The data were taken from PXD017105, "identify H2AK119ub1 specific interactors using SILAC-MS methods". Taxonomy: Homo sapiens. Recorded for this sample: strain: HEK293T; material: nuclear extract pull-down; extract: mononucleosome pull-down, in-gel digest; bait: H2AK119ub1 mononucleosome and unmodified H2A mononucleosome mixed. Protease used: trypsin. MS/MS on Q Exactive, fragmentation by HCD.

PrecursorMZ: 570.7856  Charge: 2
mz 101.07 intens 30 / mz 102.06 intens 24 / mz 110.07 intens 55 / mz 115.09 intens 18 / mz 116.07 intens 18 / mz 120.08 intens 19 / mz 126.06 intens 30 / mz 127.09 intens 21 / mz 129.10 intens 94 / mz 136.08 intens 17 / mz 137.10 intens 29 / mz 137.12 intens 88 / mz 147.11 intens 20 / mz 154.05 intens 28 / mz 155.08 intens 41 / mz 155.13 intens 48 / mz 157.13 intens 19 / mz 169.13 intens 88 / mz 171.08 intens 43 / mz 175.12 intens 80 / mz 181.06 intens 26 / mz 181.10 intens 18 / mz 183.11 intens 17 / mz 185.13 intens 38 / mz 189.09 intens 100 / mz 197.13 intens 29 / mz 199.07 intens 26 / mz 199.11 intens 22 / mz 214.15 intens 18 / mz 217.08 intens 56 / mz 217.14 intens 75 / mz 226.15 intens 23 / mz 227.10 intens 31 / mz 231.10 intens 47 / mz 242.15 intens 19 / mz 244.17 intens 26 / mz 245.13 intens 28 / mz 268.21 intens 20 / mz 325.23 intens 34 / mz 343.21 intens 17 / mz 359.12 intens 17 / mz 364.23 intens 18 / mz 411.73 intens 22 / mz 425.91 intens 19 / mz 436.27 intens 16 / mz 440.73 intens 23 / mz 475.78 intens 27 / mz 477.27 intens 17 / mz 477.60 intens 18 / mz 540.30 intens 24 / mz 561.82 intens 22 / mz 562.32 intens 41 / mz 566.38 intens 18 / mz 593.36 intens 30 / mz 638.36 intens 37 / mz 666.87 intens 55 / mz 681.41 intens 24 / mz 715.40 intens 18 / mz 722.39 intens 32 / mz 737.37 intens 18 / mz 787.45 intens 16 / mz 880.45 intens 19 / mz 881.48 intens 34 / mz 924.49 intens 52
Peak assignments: y1 +K(+8) at 155.13, y2 +L at 268.21, y3 +G at 325.23, y5 +LQ at 566.38, y8 +DQD at 924.49, b2 +SE at 217.08, y1-H2O at 137.12, y4-NH3 at 436.27, b2-H2O at 199.07, a2 at 189.09, imm. Q at 101.07, imm. E at 102.06
Best hit: SEDQDLQGLK(+8)
How sure: 0.99
Alternatives: none in contention
Modifications: a heavy SILAC label on K10
Precursor error: +1.5 ppm
Share of listed intensity explained: 24%
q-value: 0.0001
Taxon: Homo sapiens
Order taken from the database: S1-E2, D3-D5, L6-Q7